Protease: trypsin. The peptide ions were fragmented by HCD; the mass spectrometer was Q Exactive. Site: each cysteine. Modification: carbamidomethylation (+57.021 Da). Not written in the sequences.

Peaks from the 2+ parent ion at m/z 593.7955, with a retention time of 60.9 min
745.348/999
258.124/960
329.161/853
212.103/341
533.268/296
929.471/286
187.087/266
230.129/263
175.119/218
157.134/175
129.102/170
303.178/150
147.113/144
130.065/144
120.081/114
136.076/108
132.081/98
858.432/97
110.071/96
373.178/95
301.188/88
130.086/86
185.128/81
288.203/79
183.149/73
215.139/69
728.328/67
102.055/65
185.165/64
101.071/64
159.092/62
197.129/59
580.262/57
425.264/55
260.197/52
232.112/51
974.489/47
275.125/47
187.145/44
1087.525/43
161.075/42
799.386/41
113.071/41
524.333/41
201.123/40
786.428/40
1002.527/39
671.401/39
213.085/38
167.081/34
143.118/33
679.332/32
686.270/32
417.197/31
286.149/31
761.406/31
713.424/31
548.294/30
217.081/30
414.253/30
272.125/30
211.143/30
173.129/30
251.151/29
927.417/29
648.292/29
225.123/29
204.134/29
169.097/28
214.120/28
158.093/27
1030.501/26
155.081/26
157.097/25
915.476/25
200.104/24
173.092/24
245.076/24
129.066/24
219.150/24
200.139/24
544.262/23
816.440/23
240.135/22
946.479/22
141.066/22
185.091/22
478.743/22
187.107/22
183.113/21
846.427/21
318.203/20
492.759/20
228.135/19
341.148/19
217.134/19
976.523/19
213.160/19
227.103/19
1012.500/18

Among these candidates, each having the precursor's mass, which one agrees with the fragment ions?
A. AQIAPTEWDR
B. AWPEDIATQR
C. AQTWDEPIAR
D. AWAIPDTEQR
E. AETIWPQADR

Choose D, AWAIPDTEQR. Matched b and y ions: 2 for A, 4 for B, 2 for C, 10 for D and 1 for E.

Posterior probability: 99%
Ion assignments: 745.348: y6, 258.124: b2, 329.161: b3, 533.268: y4, 929.471: y8, 230.129: a2, 175.119: y1, 157.134: internal-AI-CO, 303.178: y2, 858.432: y7, 373.178: y6 2+, 185.128: internal-AI, 183.149: internal-IP-CO, 728.328: y6-NH3, 102.055: immonium E, 101.071: immonium Q, 159.092: immonium W, 213.085: internal-PD, 286.149: y2-NH3, 217.081: internal-DT, 211.143: internal-IP, 648.292: y5, 158.093: y1-NH3, 185.091: internal-PD-CO